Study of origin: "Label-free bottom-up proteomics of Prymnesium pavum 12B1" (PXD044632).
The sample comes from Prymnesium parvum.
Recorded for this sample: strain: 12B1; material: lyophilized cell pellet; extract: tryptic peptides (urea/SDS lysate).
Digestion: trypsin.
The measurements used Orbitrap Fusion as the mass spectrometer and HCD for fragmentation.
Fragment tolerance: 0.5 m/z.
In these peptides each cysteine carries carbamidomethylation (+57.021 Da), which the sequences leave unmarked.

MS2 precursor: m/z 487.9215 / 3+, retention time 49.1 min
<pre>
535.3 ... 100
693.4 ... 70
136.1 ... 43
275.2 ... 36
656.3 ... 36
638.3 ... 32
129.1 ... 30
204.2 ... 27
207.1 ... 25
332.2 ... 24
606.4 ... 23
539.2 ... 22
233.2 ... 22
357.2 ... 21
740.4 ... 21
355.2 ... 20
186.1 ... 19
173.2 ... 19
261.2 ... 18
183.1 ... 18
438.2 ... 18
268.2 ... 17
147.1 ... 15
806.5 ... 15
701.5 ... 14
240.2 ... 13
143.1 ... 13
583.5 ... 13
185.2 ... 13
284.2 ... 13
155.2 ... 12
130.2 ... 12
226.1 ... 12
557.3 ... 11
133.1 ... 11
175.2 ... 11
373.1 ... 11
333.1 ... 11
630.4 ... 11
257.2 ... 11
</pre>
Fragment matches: [(535.3, "y5"), (693.4, "y7"), (136.1, "imm. Y"), (275.2, "y3"), (656.3, "b6"), (638.3, "b6-H2O"), (129.1, "y1-H2O"), (204.2, "y2"), (606.4, "y6"), (355.2, "b3-H2O"), (186.1, "y2-H2O"), (438.2, "y4"), (268.2, "y5²⁺"), (147.1, "y1"), (806.5, "y8"), (240.2, "b2-H2O"), (557.3, "b5"), (373.1, "b3"), (257.2, "y3-H2O")]
Rank 1: EKDPSVLSAPYAGK
Confidence in the match: 99%
Modified residues: none | Calculated monoisotopic mass: 1460.7511 Da | Error: -5.8 ppm | Share of listed intensity explained: 62% | Cleavages seen: 10 of 13 | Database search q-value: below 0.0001 | Observed mass: 1460.743 Da | Residues whose order the peaks leave open: E1-D3, P4-S5